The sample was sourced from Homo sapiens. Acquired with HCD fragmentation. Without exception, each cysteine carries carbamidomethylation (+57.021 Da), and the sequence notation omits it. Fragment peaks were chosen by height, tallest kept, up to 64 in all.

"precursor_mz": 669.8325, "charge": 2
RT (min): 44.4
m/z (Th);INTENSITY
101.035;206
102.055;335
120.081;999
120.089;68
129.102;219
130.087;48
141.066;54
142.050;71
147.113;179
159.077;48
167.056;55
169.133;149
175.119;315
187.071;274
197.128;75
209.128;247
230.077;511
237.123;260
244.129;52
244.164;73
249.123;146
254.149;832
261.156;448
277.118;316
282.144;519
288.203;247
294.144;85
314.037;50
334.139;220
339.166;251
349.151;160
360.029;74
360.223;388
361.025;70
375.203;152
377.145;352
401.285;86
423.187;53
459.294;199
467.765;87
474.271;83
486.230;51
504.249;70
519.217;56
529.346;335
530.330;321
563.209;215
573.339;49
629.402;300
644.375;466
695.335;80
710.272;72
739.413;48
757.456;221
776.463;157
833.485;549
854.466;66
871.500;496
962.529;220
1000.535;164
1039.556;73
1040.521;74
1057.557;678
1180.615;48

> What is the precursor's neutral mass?
Mass (neutral) 1337.650 Da, computed as (m/z − 1.00728) × 2.

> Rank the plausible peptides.
(+43.01)-GEFEGFVAVVNK (confidence 0.90)

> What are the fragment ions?
147.113 [y1 +K], 261.156 [y2 +N], 360.223 [y3 +V], 459.294 [y4 +V], 530.330 [y5 +A], 629.402 [y6 +V], 776.463 [y7 +F], 833.485 [y8 +G], 962.529 [y9 +E], 101.035 [b1 +(+43.01)-G], 230.077 [b2 +E], 377.145 [b3 +F], 563.209 [b5 +EG], 710.272 [b6 +F], 129.102 [y1-H2O], 130.087 [y1-NH3], 244.129 [y2-NH3], 349.151 [a3], 334.139 [internal FEG], 375.203 [internal GFVA], 102.055 [imm E], 120.081 [imm F]

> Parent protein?
Dipeptidyl peptidase 3 (DPP3, Q9NY33), residues 326 to 337.

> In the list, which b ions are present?
b1, b2, b3, b5 and b6.

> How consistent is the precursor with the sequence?
Calculated m/z 669.8381 implies an error of -8.3 ppm.